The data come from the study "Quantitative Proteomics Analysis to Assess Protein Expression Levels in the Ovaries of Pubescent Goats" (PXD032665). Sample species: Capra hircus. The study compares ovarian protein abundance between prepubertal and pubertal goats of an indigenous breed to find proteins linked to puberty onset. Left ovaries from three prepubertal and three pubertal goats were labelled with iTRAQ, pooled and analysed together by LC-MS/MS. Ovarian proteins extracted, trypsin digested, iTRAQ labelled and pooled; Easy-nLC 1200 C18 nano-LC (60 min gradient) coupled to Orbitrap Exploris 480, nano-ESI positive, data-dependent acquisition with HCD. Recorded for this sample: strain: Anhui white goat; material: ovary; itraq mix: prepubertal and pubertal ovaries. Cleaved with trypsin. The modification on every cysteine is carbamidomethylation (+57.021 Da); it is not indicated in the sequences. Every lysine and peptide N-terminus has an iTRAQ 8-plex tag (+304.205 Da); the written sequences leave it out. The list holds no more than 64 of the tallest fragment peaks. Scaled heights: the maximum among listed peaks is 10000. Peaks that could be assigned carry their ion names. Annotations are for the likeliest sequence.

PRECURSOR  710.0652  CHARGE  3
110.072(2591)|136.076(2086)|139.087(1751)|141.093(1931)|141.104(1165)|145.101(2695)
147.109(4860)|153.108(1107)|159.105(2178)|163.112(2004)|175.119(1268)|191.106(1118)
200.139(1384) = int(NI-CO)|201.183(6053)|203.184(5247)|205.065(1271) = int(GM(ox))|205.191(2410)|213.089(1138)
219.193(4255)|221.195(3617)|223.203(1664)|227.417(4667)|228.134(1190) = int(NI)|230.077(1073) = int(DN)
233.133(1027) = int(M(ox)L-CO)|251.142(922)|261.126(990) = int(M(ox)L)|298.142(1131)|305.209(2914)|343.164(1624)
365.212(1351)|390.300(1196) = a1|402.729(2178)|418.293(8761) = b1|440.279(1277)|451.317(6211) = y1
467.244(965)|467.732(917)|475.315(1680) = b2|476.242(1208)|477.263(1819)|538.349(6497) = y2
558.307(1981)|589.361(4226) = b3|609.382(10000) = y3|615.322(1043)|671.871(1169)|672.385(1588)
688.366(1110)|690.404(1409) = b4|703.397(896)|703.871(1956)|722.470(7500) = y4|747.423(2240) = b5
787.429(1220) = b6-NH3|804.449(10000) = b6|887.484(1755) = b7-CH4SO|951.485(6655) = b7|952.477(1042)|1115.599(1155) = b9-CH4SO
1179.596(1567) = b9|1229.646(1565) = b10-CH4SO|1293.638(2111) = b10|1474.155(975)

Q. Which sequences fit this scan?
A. IGNTGGM(ox)LDNILASK, probability 99%

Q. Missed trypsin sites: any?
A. No site was missed.